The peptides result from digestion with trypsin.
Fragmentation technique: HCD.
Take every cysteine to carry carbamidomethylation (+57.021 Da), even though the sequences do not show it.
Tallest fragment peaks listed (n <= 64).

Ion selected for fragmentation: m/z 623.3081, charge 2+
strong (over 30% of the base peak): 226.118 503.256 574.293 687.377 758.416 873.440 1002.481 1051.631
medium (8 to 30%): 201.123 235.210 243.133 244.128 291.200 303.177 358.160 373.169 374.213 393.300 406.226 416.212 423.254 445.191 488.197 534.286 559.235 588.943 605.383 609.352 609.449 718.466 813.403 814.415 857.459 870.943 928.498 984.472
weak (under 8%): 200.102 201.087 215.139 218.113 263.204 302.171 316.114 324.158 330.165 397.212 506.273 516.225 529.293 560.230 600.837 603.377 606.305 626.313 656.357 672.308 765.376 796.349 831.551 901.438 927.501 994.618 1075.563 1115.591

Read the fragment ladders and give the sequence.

A precursor at m/z 623.3081 with charge 2+ means a neutral mass of 1244.602 Da.

The y ladder begins at 19.018 (water plus a proton) and is read from the C-terminus:
y2 303.177: +284.159 = a gap that fits Q + R (order open)
y3 374.213: +71.036 = A
y4 503.256: +129.043 = E
y5 574.293: +71.037 = A
y6 687.377: +113.084 = L/I
y7 758.416: +71.039 = A
y8 873.440: +115.024 = D
y9 1002.481: +129.041 = E
Step from the final y ion to the whole peptide (MH+): 243.13 = a gap that fits D + K, or R + S (order open)

b-ion ladder, read starting at the N-terminus, from a single proton (1.007):
b2 244.128: +243.121 = a gap that fits D + K, or G + W, or R + S (order open)
b3 373.169: +129.041 = E
b4 488.197: +115.028 = D
b5 559.235: +71.038 = A

Sequence with mass gaps: [243.121]EDALAEA[284.159]. L is written for L/I.

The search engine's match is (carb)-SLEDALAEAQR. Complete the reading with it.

243.121 Da is (carb)-SL, whose residues add up to 243.122.
284.159 Da is QR, whose residues add up to 284.160.
Whole peptide: calculated 1244.600 Da, measured 1244.602.

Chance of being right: 0.99
Matched peaks: 303.177: y2, 374.213: y3, 503.256: y4, 574.293: y5, 687.377: y6, 758.416: y7, 873.440: y8, 1002.481: y9, 244.128: b2, 373.169: b3, 488.197: b4, 559.235: b5, 984.472: y9-H2O, 226.118: b2-H2O, 200.102: int. AQ, 201.087: int. AE, 215.139: int. LE-CO, 243.133: int. LE, 316.114: int. EDA, 358.160: int. LED